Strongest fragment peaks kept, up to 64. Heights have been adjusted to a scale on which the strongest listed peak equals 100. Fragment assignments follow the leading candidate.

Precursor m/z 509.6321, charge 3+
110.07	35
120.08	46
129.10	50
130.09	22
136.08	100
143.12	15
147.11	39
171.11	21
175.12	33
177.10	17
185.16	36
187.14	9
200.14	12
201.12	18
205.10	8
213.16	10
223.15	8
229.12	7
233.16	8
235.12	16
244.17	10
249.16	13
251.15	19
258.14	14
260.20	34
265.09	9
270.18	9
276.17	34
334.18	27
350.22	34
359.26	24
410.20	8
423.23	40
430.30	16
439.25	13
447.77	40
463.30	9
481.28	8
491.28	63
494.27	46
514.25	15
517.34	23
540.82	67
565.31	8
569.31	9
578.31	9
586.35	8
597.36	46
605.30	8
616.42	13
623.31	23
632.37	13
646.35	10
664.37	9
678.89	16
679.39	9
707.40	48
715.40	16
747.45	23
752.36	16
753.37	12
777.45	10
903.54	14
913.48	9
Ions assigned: imm Y (136.08) | a2 (143.12) | b2 (171.11) | y1 (175.12) | b3 (334.18) | int SPPQ (410.20) | y7-17^2 (439.25) | y7^2 (447.77) | y8^2 (491.28) | y9^2 (540.82) | y10^2 (597.36) | y11^2 (678.89) | y12^2 (707.40)
Candidate: LGYLVSPPQQIRR (prob. 0.99)
Mods: none | Formula: C69H115N21O18 | Calculated mass: 1525.8729 Da | Protein: E3 ubiquitin-protein ligase RBBP6 (Rbbp6, P97868) | Protein's organism: Mus musculus | Residues whose order the peaks leave open: P7-R12
Likely co-fragmented peptide: VIHLSNLPHSGYSDSAVLK (4+, m/z 510.02): y1 (147.11) | b2 (213.16) | y2 (260.20) | b3 (350.22) | y3 (359.26) | y4 (430.30) | b4 (463.30) | y5 (517.34) | b6 (664.37)

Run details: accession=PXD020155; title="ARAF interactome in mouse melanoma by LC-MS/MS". Material from Mus musculus was analysed. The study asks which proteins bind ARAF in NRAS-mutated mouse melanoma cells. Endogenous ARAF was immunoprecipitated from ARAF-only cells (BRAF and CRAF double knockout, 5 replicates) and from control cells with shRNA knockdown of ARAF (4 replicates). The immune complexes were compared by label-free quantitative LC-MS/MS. Conditions of this sample: strain: NRAS-mutated mouse melanoma cells; material: cultured melanoma cells; medium: HAM F-12 with 10% fetal bovine serum; extract: anti-ARAF immunoprecipitation, on-bead tryptic digest. The digesting enzyme was trypsin. The mass spectrometer used was Q Exactive HF-X, with HCD as the fragmentation method.